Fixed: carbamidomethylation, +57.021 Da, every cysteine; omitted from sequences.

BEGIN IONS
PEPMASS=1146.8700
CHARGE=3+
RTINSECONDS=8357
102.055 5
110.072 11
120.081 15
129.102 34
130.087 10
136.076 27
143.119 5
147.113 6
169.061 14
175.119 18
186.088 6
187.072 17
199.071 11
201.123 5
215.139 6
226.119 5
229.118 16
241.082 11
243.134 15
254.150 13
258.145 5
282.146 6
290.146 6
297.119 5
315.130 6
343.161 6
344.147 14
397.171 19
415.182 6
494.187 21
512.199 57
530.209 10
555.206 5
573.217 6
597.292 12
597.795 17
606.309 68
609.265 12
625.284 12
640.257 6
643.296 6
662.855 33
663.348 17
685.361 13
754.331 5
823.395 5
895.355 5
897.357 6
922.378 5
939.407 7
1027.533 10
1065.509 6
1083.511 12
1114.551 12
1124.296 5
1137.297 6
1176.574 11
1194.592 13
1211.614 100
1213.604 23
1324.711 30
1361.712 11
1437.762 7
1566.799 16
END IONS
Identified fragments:
* 1211.614 = y11
* 606.309 = y11²⁺
* 512.199 = b5-H2O
* 129.102 = y1-H2O
* 662.855 = y12²⁺
* 1324.711 = y12
* 397.171 = b4-H2O
* 187.072 = b2
* 597.795 = y11-NH3²⁺
* 1566.799 = y14
* 229.118 = internal LD
* 243.134 = internal LE
* 169.061 = b2-H2O
* 344.147 = internal LDD
* 685.361 = y6
* 1194.592 = y11-NH3
* 1114.551 = y10
* 625.284 = b6-H2O
* 1176.574 = y21²⁺
* 530.209 = b5
* 130.087 = y1-NH3
* 1027.533 = y9
* 939.407 = b9-H2O
* 1437.762 = y13
* 643.296 = b6
* 186.088 = internal NA
* 215.139 = internal LE-CO
* 315.130 = internal ENA
* 343.161 = internal ENV
* 415.182 = b4
* 147.113 = y1
* 282.146 = b3-H2O
* 754.331 = b7-H2O
* 102.055 = a1
* 226.119 = internal PQ
* 201.123 = internal LD-CO
* 258.145 = y2-NH3
* 297.119 = internal ENA-H2O
Interpretation: EGLDDLENAEEEGQENVEILPSGERPQANQK isolated at M+1 (prob. 90%)
Modified residues: none
Chemical formula: C141H225N41O59
Intensity explained: 69%
Cleavages seen: 13 of 30
Protein match: DNA-directed RNA polymerases I, II, and III subunit RPABC2 (POLR2F, P61218)
Protein's organism: Homo sapiens
Precursor neutral mass: 3437.588 Da (M+1 peak)

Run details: Organism: Homo sapiens. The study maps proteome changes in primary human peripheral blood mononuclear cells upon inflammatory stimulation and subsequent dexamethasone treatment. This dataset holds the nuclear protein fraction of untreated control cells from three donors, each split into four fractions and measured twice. Experimental condition: material: peripheral blood mononuclear cells; treatment: untreated control; extract: nuclear proteins; method: Q Exactive LC-MS/MS. Fragmentation was done with HCD.